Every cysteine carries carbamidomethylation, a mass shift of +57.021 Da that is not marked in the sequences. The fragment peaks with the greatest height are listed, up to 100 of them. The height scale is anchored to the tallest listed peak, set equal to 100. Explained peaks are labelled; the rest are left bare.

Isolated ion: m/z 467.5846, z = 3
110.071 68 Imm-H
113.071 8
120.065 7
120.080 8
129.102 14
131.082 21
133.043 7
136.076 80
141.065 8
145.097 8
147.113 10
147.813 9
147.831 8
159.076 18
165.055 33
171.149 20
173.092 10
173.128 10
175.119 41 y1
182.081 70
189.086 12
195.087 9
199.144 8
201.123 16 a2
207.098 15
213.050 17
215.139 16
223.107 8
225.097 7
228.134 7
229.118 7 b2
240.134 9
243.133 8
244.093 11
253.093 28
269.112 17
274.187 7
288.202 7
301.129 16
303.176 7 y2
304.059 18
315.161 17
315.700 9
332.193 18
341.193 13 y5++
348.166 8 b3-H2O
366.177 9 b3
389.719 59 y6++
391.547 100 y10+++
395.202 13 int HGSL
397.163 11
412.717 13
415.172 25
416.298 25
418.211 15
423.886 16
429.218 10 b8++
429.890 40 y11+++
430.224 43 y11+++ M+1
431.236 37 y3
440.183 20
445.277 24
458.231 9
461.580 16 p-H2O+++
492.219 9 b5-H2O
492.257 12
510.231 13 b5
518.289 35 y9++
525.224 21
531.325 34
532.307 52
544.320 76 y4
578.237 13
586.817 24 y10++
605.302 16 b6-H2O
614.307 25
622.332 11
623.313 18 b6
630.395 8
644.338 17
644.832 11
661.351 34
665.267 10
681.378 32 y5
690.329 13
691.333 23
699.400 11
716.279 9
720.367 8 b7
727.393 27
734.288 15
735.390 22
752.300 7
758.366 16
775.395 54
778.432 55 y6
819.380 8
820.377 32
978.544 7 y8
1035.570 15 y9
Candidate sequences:
#1 IN[Deamidated]HGSLPHLQQR (0.98)
Modified residues: deamidation on N2
Chemical formula: C60H97N21O18
Monoisotopic mass: 1399.7320 Da
Protein: V-set and immunoglobulin domain-containing protein 8 (VSIG8, P0DPA2)

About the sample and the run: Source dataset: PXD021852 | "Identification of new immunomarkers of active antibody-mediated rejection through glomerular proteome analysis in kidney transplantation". The sample comes from Homo sapiens. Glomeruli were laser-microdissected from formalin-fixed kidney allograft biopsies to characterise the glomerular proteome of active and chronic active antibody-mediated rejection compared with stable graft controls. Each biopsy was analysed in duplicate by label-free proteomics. Sample conditions: material: laser-microdissected glomeruli from FFPE kidney allograft biopsy. Proteolysis was carried out with trypsin. MS used: Orbitrap Fusion Lumos.